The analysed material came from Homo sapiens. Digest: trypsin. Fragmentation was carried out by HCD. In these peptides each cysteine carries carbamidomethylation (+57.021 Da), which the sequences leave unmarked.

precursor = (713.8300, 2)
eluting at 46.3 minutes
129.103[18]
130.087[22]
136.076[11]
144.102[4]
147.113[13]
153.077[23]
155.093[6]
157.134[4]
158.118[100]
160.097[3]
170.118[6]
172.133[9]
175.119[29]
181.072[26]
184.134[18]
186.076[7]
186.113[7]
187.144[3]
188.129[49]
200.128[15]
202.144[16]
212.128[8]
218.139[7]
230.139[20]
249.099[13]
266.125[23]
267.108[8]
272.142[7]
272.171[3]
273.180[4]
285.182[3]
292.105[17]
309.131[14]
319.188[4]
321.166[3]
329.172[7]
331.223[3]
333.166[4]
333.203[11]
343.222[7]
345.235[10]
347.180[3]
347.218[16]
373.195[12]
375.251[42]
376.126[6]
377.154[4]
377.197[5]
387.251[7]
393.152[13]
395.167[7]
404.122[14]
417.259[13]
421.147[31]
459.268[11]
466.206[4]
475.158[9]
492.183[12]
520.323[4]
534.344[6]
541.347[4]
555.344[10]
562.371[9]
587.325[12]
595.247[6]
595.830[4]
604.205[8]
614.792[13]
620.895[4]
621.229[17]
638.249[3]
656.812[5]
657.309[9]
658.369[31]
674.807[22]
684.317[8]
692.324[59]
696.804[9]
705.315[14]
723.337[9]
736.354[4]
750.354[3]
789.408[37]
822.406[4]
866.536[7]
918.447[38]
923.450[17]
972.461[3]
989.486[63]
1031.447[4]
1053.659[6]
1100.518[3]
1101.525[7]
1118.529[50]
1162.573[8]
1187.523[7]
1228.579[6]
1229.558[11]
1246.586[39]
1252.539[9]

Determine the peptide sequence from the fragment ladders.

The precursor has m/z 713.8300 and charge 2+, which gives a neutral mass of 1425.645 Da.

y series, read from the C-terminus, starting from water plus a proton (19.018):
y1 175.119: +156.101 = R
y 459.268: +284.149 = a gap (could be Q + R, in either order)
y 587.325: +128.057 = Q
y 658.369: +71.044 = A
y 789.408: +131.039 = M
y 918.447: +129.039 = E
y 989.486: +71.039 = A
y 1118.529: +129.043 = E
y 1246.586: +128.057 = Q
Remainder from the last y ion to MH+: 180.07 = H with the terminal +43.01

b series, read from the N-terminus, beginning at a proton (1.007):
b1 181.072: +180.065 = H with the terminal +43.01
b2 309.131: +128.059 = Q
b 638.249: +329.118 = an unread stretch
b 1252.539: +614.290 = an unread stretch
MH+ - H2O - last b ion: 156.10 = R

Putting the steps together: [Carbamyl]-HQEAEMAQ<284.149>R. This is not a full sequence.

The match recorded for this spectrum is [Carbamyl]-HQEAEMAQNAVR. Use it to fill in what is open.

284.149 Da is NAV, whose residues add up to 284.148.
Peptide mass: 1425.642 Da (calculated).

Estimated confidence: 99%
Peak assignments: 989.49 is y9 | 1118.53 is y10 | 1246.59 is y11 | 918.45 is y8 | 789.41 is y7 | 658.37 is y6 | 421.15 is b3-NH3 | 175.12 is y1 | 181.07 is b1 | 153.08 is a1 | 621.23 is b5-NH3 | 292.11 is b2-NH3 | 309.13 is b2 | 705.32 is p-NH3(2+) | 614.79 is y11-H2O(2+) | 587.33 is y5 | 492.18 is b4-NH3 | 1229.56 is y11-NH3 | 459.27 is y4 | 1252.54 is b11 | 1228.58 is y11-H2O | 1100.52 is y10-H2O | 972.46 is y9-NH3 | 638.25 is b5